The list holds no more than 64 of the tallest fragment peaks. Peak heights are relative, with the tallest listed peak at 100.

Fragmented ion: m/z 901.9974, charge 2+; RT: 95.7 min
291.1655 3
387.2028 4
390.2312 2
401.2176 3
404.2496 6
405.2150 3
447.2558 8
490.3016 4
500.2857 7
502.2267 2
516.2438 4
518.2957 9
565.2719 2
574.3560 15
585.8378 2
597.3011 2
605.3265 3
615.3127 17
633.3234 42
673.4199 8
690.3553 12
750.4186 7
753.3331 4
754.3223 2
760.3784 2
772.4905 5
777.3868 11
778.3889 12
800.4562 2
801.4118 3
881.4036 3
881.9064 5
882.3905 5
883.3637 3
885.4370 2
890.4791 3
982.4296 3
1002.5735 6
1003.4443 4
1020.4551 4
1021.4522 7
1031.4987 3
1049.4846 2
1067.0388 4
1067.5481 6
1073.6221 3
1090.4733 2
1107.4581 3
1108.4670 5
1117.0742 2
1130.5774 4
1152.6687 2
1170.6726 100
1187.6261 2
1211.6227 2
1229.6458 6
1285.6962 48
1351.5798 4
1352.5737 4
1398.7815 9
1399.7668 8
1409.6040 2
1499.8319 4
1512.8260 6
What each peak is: 291.17 = y3, 387.20 = b4-H2O, 404.25 = y4, 405.22 = b4, 490.30 = a5, 500.29 = b5-H2O, 518.30 = b5, 574.36 = y6, 585.84 = y12++, 605.33 = a6, 615.31 = b6-H2O, 633.32 = b6, 673.42 = y7, 750.42 = y15++, 772.49 = y8, 801.41 = b8, 1002.57 = y10, 1031.50 = b10, 1073.62 = y11, 1130.58 = b11, 1152.67 = y12-H2O, 1170.67 = y12, 1211.62 = b12-H2O, 1229.65 = b12, 1285.70 = y13, 1398.78 = y14, 1499.83 = y15, 1512.83 = b15
Proposed sequence: FGVTLDPATEVVGLIGSK (confidence 0.99)
Modified residues: none; Calculated mass: 1801.9826 Da; Mass error: -1.3 ppm; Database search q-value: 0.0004; Measured neutral mass: 1801.980 Da; Order not shown by the fragments: F1-V3, T9-E10, G13-L14, G16-K18

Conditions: Protein digestion was performed with trypsin. The mass spectrometer used was LTQ Orbitrap Velos, with CID as the fragmentation method.